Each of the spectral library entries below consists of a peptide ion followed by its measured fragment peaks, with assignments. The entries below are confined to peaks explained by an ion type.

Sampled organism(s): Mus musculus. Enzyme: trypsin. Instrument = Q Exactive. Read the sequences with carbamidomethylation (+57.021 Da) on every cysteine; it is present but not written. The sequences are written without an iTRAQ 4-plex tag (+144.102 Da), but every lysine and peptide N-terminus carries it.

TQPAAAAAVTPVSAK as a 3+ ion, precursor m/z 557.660
- 145.108;14 "whole tag"
- 169.134;28 "PV-CO internal"
- 171.113;14 "AV internal"
- 181.097;13 "TP-H2O internal"
- 197.129;13 "PV internal"
- 199.108;10 "TP internal"
- 201.123;11 "VT internal"
- 284.161;5 "PVS internal"
- 291.215;65 "y1"
- 323.206;18 "y5^2"
- 362.252;32 "y2"
- 374.216;31 "b2"
- 382.209;5 "PAAAA internal"
- 431.275;5 "y3-H2O"
- 449.284;100 "y3"
- 453.246;5 "PAAAAA internal"
- 542.307;22 "b4"
- 548.353;31 "y4"
- 613.346;54 "b5"
- 627.396;5 "y5-H2O"
- 645.406;100 "y5"
- 684.380;83 "b6"
- 746.454;21 "y6"
- 755.417;73 "b7"
- 826.455;58 "b8"
- 925.524;5 "b9"
Match probability: 0.99

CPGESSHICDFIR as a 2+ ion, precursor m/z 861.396
- 110.071;18 "Imm-H"
- 120.081;6 "Imm-F"
- 145.109;100 "whole tag"
- 158.092;11 "y1-NH3"
- 175.119;61 "y1"
- 277.145;91 "a1"
- 284.124;11 "PGE internal"
- 305.140;43 "b1"
- 312.130;9 "SSH internal"
- 338.182;6 "SHI internal"
- 371.156;7 "PGES internal"
- 389.150;8 "ICD internal"
- 423.133;7 "CDF internal"
- 435.271;61 "y3"
- 533.272;6 "y4-NH3"
- 550.299;7 "y4"
- 595.247;26 "PGESSH internal"
- 710.329;16 "y5"
- 823.414;16 "y6"
- 960.475;12 "y7"
- 1134.533;18 "y9"
- 1417.654;36 "y12"
Match probability: 0.99